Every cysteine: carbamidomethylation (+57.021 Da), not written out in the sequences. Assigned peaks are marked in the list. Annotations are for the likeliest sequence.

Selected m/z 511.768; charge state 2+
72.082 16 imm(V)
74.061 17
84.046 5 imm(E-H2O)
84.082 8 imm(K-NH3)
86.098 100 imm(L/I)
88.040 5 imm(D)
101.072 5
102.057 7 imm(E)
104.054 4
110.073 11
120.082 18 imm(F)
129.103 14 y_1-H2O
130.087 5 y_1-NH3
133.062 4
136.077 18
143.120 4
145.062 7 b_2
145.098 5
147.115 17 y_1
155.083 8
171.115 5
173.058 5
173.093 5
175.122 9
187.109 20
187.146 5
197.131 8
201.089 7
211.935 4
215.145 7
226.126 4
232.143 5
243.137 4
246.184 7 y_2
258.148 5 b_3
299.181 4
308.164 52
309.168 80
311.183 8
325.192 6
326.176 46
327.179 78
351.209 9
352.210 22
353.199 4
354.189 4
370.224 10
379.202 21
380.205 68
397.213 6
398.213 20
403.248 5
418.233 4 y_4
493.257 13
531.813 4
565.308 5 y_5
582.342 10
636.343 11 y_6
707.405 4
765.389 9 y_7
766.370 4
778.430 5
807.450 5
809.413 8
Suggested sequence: SGLEAFGDVK
Confidence: 95%
Alternatives: none
PTMs: none | Elemental formula: C45H71N11O16 | Cleavages seen: 7 of 9 | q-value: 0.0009 | Protein match: Hydroxymethylglutaryl-CoA synthase, cytoplasmic (HMGCS1, Q01581) | Measured neutral mass: 1021.521 Da | Order not shown by the fragments: S1-G2, G7-D8

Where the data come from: Origin (species): Homo sapiens. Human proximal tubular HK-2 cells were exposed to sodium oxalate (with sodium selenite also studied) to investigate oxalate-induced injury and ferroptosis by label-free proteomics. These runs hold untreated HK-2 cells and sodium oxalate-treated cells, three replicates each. The enzyme used for digestion was trypsin. Recorded with HCD fragmentation (instrument: Q Exactive).